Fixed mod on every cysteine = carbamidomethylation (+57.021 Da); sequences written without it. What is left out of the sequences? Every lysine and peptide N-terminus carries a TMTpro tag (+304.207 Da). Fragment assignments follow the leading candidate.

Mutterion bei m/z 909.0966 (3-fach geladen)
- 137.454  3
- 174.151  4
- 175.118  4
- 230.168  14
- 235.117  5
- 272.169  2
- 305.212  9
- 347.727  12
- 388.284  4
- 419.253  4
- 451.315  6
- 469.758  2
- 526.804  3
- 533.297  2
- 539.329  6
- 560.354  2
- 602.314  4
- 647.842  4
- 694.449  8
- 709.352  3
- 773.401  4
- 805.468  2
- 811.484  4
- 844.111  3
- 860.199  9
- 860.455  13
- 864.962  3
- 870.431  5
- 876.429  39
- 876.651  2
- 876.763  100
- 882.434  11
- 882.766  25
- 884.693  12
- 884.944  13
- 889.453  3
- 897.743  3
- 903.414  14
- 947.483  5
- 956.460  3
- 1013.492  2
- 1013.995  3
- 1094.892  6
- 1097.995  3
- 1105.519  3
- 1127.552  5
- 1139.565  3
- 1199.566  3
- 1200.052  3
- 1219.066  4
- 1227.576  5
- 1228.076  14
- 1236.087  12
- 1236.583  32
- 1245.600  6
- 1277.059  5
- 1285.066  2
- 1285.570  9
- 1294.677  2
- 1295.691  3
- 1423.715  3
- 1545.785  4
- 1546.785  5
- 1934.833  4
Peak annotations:
cleaved tag	305.212
y3++	347.727
b1	419.253
y1	451.315
y5++	469.758
b2	533.297
b3-H3PO4	602.314
y8++	647.842
y3	694.449
prec-H3PO4+++	876.429
prec-H3PO4+++ M+1	876.763
prec-NH3+++	903.414
y13++	956.460
y14++	1013.492
y14++ M+1	1013.995
y8	1294.677
y8 M+1	1295.691
y9	1423.715
Proposed peptide: NNS[Phospho]NTCNIENELEDSRK
How sure: 0.98
Alternatives: none found
Formula: C94[13C]14H180N29[15N]4O44PS
Error: +0.3 ppm
Backbone bonds with an ion: 9 of 16
Species: Homo sapiens
Neutral mass: 2724.268 Da

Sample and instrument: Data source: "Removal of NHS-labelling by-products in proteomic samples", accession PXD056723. Organisms in this study: Homo sapiens and Bos taurus. Conditions of this sample: strain: Expi293; material: cell line tryptic peptides; treatment: pooled quench conditions; extract: phosphopeptide enriched (Zr IMAC); pooled channels: Tris, hydroxylamine, methylamine quench. The digestion used trypsin. Acquired on Orbitrap Ascend with HCD.